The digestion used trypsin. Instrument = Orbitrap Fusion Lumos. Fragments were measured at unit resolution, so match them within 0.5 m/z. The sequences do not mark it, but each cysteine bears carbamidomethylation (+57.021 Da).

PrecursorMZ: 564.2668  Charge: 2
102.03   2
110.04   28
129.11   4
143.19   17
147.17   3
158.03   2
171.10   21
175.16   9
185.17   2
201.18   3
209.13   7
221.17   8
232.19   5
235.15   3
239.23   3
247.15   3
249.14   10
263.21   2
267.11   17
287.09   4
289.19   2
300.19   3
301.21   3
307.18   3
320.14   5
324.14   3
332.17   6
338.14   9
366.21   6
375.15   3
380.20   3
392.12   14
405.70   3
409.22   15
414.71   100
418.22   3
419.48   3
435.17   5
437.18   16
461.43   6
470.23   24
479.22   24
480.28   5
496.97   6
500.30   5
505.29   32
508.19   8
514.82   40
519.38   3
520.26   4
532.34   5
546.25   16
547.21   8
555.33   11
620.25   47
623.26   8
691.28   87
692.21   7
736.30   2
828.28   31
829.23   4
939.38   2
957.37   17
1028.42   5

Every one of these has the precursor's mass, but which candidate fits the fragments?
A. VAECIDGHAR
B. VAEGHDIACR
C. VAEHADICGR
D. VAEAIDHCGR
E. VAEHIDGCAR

VAEHADICGR, candidate C.

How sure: firm
Interpreted peaks: {"110.04": "immonium H", "143.19": "a2", "158.03": "y1-NH3", "171.10": "b2", "175.16": "y1", "232.19": "y2", "300.19": "b3", "375.15": "y3-NH3", "392.12": "y3", "409.22": "a4", "414.71": "y7^2+", "437.18": "b4", "470.23": "y8-H2O^2+", "479.22": "y8^2+", "505.29": "y4", "508.19": "b5", "514.82": "y9^2+", "555.33": "parent-H2O^2+", "620.25": "y5", "623.26": "b6", "691.28": "y6", "692.21": "y6 isotope", "736.30": "b7", "828.28": "y7", "829.23": "y7 isotope", "939.38": "y8-H2O", "957.37": "y8", "1028.42": "y9"}